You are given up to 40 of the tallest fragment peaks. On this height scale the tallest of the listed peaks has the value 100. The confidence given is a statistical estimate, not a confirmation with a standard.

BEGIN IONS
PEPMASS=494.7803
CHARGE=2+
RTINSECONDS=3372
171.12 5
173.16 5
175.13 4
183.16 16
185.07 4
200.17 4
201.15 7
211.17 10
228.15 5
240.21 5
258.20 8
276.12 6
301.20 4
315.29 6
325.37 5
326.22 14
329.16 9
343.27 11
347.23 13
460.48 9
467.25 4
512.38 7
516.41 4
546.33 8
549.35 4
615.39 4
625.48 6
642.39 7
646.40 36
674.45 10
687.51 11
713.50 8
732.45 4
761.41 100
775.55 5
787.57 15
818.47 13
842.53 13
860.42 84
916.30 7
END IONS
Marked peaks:
ion	m/z
y2+	276.12
y3+	347.23
y4+	460.48
y5+	646.40
y6+	761.41
y7+	860.42
b2+	228.15
b3+	343.27
b5+	642.39
b6+	713.50
b7+	842.53
y2-H2O+	258.20
y3-H2O+	329.16
b2-NH3+	211.17
b3-H2O+	325.37
b3-NH3+	326.22
b4-NH3+	512.38
b5-NH3+	625.48
a2+	200.17
a3+	315.29
Putative peptide: KVDWIAEK
ID confidence: 99%
Modified residues: none
Calculated mass: 987.5389 Da
Precursor mass error: +7.2 ppm
Bonds covered: 7 of 7
From protein: Probable eukaryotic initiation factor 4A (CGC20_4560, A0A3S5H4X0)
Residues: 279-286
Precursor neutral mass: 987.546 Da
Residues whose order the peaks leave open: none

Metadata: The sample under study is from Leishmania donovani. Experimental condition: strain: HU3; material: promastigote cells; time: mid-logarithmic growth phase; medium: RPMI with 10% fetal bovine serum and hemin. The sample was digested using trypsin. The mass spectrometer used for acquisition was LTQ Orbitrap Velos. The fragment scans are low resolution (about ±0.5 m/z).